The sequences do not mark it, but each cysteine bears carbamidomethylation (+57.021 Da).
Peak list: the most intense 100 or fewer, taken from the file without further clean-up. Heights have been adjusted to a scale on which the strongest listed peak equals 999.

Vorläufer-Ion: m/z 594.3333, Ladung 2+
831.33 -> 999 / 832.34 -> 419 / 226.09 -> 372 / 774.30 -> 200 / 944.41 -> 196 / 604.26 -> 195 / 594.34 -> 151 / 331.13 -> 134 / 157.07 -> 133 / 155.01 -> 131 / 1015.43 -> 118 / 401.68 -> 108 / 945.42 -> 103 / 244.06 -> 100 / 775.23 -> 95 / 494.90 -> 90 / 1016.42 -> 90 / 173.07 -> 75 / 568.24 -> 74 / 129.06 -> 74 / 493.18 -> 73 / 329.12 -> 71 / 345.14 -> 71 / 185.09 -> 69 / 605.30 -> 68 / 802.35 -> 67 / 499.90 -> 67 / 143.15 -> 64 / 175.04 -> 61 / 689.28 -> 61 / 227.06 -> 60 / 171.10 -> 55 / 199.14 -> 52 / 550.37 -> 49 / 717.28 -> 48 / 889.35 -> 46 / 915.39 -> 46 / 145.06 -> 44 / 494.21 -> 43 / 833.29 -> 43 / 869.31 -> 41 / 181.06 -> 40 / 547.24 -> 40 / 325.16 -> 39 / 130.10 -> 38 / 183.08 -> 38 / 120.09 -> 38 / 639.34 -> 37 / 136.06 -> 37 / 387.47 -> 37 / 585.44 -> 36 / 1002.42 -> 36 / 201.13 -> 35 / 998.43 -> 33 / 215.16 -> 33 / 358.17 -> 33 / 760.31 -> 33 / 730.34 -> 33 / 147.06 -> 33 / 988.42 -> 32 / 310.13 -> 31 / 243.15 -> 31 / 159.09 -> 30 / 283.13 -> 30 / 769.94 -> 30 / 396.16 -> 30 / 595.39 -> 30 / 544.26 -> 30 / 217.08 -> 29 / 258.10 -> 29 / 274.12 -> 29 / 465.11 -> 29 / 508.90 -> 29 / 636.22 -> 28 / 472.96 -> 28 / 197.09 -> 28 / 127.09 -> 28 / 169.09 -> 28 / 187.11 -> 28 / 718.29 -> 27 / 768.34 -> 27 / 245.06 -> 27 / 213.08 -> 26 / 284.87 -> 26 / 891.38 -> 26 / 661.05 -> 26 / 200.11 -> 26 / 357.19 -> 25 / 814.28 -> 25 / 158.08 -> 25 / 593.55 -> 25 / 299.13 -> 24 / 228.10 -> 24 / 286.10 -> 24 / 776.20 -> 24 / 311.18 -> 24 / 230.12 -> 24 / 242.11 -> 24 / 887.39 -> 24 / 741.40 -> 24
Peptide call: ATAIGGLGCIVR
Conf.: 99%
Alternatives: none close
Elemental formula: C50H90N16O15S; Mass error: +2.4 ppm; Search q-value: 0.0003; Protein: Actin-related protein 2/3 complex subunit 5 (A0A913XMZ9); Residues: 130-141; Measured neutral mass: 1186.652 Da; Order not shown by the fragments: A1-T2, C9-I10
Assignments:
145.06  a2
155.01  b2-H2O
157.07  y1-H2O
173.07  b2
175.04  y1
226.09  b3-H2O
244.06  b3
274.12  y2
329.12  a4
357.19  b4
396.16  b5-H2O
547.24  y4
604.26  y5
605.30  y5 iso1
717.28  y6
718.29  y6 iso1
774.30  y7
775.23  y7 iso1
814.28  y8-NH3
831.33  y8
832.34  y8 iso1
944.41  y9
945.42  y9 iso1
998.43  y10-NH3
1015.43  y10
1016.42  y10 iso1

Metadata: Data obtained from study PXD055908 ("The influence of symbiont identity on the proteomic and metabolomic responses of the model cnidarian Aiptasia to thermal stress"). Sample origin: Exaiptasia diaphana. Recorded for this sample: material: host tissue fraction (symbionts removed). The digestion used trypsin. The measurements used Orbitrap Fusion Lumos as the mass spectrometer and HCD for fragmentation. Fragment tolerance: 0.5 m/z.